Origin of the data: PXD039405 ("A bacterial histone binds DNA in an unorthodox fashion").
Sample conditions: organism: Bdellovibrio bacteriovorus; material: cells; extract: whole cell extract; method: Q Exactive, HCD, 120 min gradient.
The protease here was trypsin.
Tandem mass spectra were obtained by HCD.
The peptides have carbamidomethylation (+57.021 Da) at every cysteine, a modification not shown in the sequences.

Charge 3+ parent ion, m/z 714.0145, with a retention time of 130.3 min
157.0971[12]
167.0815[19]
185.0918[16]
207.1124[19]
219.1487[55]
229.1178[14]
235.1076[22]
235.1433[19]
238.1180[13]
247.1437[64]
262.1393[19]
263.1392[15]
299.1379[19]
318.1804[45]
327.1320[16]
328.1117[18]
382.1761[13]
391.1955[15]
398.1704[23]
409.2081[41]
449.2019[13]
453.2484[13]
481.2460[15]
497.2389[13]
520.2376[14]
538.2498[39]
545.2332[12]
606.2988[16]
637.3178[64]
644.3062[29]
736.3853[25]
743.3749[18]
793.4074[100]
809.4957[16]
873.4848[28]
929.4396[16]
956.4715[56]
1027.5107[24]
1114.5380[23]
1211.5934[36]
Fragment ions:
m/z 157.0971: int. GV
m/z 167.0815: int. PS-H2O
m/z 185.0918: int. PS
m/z 207.1124: int. AY-CO
m/z 219.1487: a2
m/z 229.1178: int. VE
m/z 235.1076: int. AY
m/z 235.1433: int. YV-CO
m/z 247.1437: b2
m/z 262.1393: y2
m/z 263.1392: int. YV
m/z 299.1379: int. YY-CO
m/z 318.1804: b3
m/z 327.1320: int. YY
m/z 382.1761: int. FAY
m/z 391.1955: y3-H2O
m/z 398.1704: int. AYY
m/z 409.2081: y3
m/z 449.2019: int. YVAD
m/z 453.2484: a4
m/z 481.2460: b4
m/z 497.2389: int. AYYV
m/z 520.2376: y4-H2O
m/z 538.2498: y4
m/z 606.2988: y11^2
m/z 637.3178: y5
m/z 644.3062: b5
m/z 736.3853: y6
m/z 743.3749: b6
m/z 793.4074: y7
m/z 929.4396: b8
m/z 956.4715: y8
m/z 1027.5107: y9
m/z 1114.5380: y10
m/z 1211.5934: y11
First choice: VFAYYVADPSAYGVVEFDK
Probability correct: 0.99
Alternative assignments: nothing close
Modified residues: none; Formula: C103H142N20O30; Monoisotopic mass: 2139.0201 Da; Explained intensity: 92%; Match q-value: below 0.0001; Observed mass: 2139.022 Da; Stretches of unproven order: V1-F2, A7-D8, D18-K19